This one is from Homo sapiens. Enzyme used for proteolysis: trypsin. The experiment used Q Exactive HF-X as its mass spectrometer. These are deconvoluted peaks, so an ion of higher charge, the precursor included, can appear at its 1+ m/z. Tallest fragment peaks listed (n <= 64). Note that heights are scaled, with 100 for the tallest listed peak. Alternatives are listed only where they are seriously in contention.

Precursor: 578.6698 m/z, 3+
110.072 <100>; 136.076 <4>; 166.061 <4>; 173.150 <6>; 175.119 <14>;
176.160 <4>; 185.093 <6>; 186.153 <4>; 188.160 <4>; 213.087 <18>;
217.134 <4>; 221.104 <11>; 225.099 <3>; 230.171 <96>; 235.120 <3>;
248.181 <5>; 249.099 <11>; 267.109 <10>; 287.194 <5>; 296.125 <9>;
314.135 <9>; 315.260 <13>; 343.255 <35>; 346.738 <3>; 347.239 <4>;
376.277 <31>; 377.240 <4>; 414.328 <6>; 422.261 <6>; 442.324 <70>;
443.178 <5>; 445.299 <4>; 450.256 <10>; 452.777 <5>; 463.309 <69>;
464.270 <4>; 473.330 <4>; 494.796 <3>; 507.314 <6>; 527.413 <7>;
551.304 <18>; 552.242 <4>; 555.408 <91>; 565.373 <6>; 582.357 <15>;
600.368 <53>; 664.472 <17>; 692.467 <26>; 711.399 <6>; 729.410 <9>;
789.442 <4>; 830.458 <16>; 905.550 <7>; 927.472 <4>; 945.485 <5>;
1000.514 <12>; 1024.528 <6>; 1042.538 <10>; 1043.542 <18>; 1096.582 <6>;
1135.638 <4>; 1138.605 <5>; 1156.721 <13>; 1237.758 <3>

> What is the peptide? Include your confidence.
(+229.16)-IVLHPDTEHSK(+229.16)
Posterior probability: 99%

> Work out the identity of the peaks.
376.277 y1; 463.309 y2; 600.368 y3; 729.410 y4; 830.458 y5; 945.485 y6; 1042.538 y7; 343.255 b1; 442.324 b2; 555.408 b3; 692.467 b4; 346.738 b4(2+); 452.777 b6(2+); 445.299 y2-18; 582.357 y3-18; 711.399 y4-18; 927.472 y6-18; 1024.528 y7-18; 315.260 a1; 414.328 a2; 527.413 a3; 664.472 a4; 185.093 int PD-28; 213.087 int PD; 225.099 int HS; 235.120 int HP; 249.099 int EH-18; 267.109 int EH; 296.125 int PDT-18; 314.135 int PDT; 443.178 int PDTE; 110.072 immonium H; 230.171 tag ion

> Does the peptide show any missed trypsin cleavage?
Zero.

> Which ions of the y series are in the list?
y1, y2, y3, y4, y5, y6 and y7.